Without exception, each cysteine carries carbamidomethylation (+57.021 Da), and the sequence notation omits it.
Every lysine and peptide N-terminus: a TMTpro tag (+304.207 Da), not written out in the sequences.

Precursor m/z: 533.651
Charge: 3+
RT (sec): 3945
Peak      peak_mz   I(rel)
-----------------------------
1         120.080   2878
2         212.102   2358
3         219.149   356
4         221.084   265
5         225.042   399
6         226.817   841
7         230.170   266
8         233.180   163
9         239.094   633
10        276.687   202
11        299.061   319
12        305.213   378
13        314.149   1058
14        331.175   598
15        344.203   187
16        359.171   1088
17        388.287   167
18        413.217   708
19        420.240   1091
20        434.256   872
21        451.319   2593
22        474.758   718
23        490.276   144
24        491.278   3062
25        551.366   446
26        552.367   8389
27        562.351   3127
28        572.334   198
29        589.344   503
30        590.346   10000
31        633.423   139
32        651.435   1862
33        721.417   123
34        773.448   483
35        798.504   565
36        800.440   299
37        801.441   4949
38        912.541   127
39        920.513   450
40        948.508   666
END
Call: EGVPNFVTK
Reliability: almost certain
Could also be: -
Modified residues: only the fixed ones | Chemical formula: C61[13C]14H121N13[15N]4O20 | Theoretical neutral mass: 1597.9325 Da | Explained intensity: 83% | Protein: Thiol:disulfide interchange protein tlpA (resA, Q6MJ38) | Measured neutral mass: 1597.931 Da | Residues the ladder does not order: none
Peak labels:
y1: 451.319
y2: 552.367
y2++: 276.687
y3: 651.435
y4: 798.504
y5: 912.541
b1: 434.256
b2: 491.278
b3: 590.346
b5: 801.441
b6: 948.508
y3-H2O: 633.423
b3-H2O: 572.334
a3: 562.351
a5: 773.448
a6: 920.513
internal PN: 212.102
internal PNF: 359.171
imm. F: 120.080
cleaved tag: 305.213

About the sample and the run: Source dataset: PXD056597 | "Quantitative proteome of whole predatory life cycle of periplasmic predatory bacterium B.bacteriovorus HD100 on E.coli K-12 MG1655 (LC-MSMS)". The sample was prepared from Bdellovibrio bacteriovorus HD100. Sample conditions: strain: HD100 and K-12 MG1655; material: cell pellet; genotype: wild type; medium: Ca/HEPES buffer. Proteins were digested with trypsin. The spectra were recorded on Orbitrap Fusion Lumos.